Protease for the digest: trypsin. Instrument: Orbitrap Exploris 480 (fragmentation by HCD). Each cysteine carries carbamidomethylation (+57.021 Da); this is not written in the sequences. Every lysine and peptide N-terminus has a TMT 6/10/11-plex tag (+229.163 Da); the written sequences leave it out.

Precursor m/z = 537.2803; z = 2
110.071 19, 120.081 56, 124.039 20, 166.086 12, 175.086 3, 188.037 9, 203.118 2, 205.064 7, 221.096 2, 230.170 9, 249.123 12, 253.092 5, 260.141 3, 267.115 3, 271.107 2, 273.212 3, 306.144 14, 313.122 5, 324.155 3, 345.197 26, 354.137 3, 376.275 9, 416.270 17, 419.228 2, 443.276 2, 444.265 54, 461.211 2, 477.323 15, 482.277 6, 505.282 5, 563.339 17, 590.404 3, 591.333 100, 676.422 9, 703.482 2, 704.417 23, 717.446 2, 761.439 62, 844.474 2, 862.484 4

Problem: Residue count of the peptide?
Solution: A total of 7 residues.

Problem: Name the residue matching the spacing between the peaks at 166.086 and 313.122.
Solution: Subtraction gives 147.036, which matches the residue mass of methionine (M) with oxidation (147.035).

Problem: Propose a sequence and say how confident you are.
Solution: DVFLGM[Oxidation]F
Assignment confidence: confident, 99%
Other possibilities: -

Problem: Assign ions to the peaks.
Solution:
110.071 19 ?, 120.081 56 imm F, 124.039 20 ?, 166.086 12 y1, 175.086 3 ?, 188.037 9 ?, 203.118 2 ?, 205.064 7 int GM[Oxidation], 221.096 2 ?, 230.170 9 whole tag, 249.123 12 y2-CH4SO, 253.092 5 ?, 260.141 3 ?, 267.115 3 ?, 271.107 2 ?, 273.212 3 ?, 306.144 14 y3-CH4SO, 313.122 5 y2, 324.155 3 ?, 345.197 26 b1, 354.137 3 ?, 376.275 9 ?, 416.270 17 a2, 419.228 2 y4-CH4SO, 443.276 2 ?, 444.265 54 b2, 461.211 2 ?, 477.323 15 ?, 482.277 6 ?, 505.282 5 p-CH4SO++, 563.339 17 a3, 590.404 3 ?, 591.333 100 b3, 676.422 9 a4, 703.482 2 ?, 704.417 23 b4, 717.446 2 ?, 761.439 62 b5, 844.474 2 b6-CH4SO, 862.484 4 ?

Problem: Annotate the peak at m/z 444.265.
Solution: mz=444.265; ion=b2; description=the first 2 residues (DV), charge 1+